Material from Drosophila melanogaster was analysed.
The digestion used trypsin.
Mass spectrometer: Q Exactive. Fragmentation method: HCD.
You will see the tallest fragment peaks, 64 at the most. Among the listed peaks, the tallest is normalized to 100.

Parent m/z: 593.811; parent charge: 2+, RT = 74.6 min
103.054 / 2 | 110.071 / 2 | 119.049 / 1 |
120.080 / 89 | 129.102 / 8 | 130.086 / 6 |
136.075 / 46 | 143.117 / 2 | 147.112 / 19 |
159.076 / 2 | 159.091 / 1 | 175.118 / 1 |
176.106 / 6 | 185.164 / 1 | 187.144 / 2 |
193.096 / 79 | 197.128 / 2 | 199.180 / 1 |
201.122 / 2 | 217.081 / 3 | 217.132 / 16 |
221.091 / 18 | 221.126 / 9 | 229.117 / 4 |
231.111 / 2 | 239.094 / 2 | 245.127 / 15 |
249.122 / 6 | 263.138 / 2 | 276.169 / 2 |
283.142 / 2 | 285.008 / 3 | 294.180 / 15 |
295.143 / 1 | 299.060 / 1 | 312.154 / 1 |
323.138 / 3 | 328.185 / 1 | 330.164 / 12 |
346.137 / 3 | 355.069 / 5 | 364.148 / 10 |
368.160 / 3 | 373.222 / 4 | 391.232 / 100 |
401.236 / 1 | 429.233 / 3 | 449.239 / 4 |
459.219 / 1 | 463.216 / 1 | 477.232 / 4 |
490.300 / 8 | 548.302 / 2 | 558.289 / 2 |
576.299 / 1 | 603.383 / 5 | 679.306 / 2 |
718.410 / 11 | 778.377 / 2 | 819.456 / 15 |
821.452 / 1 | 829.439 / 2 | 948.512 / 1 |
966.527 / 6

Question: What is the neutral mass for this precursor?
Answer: The expression (m/z − 1.00728) × 2 evaluates to 1185.607 Da.

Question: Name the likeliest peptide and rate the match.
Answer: GYFTDLVPFK
Estimated confidence: 99%

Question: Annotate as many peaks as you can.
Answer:
120.080  imm F
129.102  y1-H2O
130.086  y1-NH3
136.075  imm Y
147.112  y1
193.096  a2
197.128  int VP
201.122  int DL-CO
217.081  int TD
217.132  int PF-CO
221.091  b2
221.126  int FT-CO
229.117  int DL
231.111  int FT-H2O
245.127  int PF
249.122  int FT
276.169  y2-H2O
294.180  y2
312.154  int TDL-H2O
328.185  int DLV
330.164  int TDL
346.137  int FTD-H2O
364.148  int FTD
368.160  b3
373.222  y3-H2O
391.232  y3
429.233  int TDLV
477.232  int FTDL
490.300  y4
603.383  y5
679.306  b6-H2O
718.410  y6
778.377  b7-H2O
819.456  y7
948.512  y8-H2O
966.527  y8